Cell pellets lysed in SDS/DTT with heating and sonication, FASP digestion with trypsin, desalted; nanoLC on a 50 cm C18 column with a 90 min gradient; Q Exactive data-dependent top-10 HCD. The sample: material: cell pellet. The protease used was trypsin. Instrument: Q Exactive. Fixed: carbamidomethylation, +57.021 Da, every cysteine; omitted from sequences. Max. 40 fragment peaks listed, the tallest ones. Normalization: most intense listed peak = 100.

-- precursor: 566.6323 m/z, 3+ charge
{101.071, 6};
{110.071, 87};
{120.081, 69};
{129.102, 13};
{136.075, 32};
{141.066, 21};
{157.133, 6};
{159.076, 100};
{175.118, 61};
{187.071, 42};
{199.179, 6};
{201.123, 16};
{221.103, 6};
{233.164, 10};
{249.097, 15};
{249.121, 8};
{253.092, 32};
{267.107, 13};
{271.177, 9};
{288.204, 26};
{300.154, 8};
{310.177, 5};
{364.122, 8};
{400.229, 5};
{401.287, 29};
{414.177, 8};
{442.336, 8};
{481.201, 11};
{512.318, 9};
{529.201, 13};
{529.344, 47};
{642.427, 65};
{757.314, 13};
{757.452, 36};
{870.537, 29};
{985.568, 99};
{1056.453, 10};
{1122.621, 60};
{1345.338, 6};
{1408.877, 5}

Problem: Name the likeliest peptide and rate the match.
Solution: DAIFEHDLDIQLLR
Assignment confidence: 99%
Alternative assignments: nothing close

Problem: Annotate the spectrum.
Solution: 159.076 (a2), 985.568 (y8), 110.071 (Imm-H), 120.081 (Imm-F), 642.427 (y5), 175.118 (y1), 1122.621 (y9), 529.344 (y4), 187.071 (b2), 757.452 (y6), 253.092 (int. HD), 870.537 (y7), 401.287 (y3), 288.204 (y2), 249.097 (int. EH-H2O), 529.201 (int. FEHD), 267.107 (int. EH), 481.201 (int. HDLD), 1056.453 (b9), 271.177 (y2-NH3), 512.318 (y4-NH3), 414.177 (int. FEH), 300.154 (b3), 101.071 (Imm-Q)

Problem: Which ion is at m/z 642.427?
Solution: Identity of m/z 642.427: y5 - the last 5 residues (IQLLR), charge 1+.

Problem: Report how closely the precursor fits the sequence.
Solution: By calculation the m/z is 566.6334, which means an error of -2.0 ppm.